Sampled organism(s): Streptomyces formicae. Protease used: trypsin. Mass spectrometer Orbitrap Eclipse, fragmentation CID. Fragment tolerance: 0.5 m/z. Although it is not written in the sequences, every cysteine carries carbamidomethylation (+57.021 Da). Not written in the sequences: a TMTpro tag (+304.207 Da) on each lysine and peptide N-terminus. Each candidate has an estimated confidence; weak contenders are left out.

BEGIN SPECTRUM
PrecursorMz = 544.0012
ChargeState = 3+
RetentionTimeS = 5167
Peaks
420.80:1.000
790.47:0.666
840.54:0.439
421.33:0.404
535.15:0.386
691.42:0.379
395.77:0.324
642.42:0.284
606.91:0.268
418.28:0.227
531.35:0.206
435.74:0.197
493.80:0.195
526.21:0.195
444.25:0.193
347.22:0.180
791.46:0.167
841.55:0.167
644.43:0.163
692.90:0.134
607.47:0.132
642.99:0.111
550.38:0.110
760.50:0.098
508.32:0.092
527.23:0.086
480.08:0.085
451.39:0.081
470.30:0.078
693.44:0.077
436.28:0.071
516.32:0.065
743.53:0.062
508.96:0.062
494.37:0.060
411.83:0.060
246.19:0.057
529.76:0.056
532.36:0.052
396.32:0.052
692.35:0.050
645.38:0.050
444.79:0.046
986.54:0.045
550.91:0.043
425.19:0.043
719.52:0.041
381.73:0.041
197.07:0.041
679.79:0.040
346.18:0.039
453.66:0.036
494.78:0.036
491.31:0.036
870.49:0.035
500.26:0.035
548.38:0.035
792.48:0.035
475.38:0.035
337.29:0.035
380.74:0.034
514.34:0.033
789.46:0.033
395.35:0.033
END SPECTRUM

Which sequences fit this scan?
GITDVPVIIATAR (very high)

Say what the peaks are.
246.19  y2
347.22  y3
418.28  y4
531.35  y5
644.43  y6
743.53  y7
840.54  y8
420.80  y8 2+
470.30  y9 2+
475.38  b2
691.42  b4
790.47  b5
395.77  b5 2+
444.25  b6 2+
986.54  b7
493.80  b7 2+
550.38  b8 2+
606.91  b9 2+
642.42  b10 2+
692.90  b11 2+
514.34  y5-NH3
548.38  a3
435.74  b6-H2O 2+ or b6-NH3 2+
532.36  y5 isotope
645.38  y6 isotope
692.35  b4 isotope
791.46  b5 isotope
841.55  y8 isotope

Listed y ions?
y2, y3, y4, y5, y6, y7, y8 and y9.

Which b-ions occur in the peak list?
b2, b4, b5, b6, b7, b8, b9, b10 and b11.

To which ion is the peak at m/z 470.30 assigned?
That peak, m/z 470.30, is y9 2+: the last 9 residues (VPVIIATAR), charge 2+.

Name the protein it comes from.
Putative two-component system response regulator (KY5_2950c, A0A291Q8T2), residues 69 to 81; it is shared, with other genes numbering 1.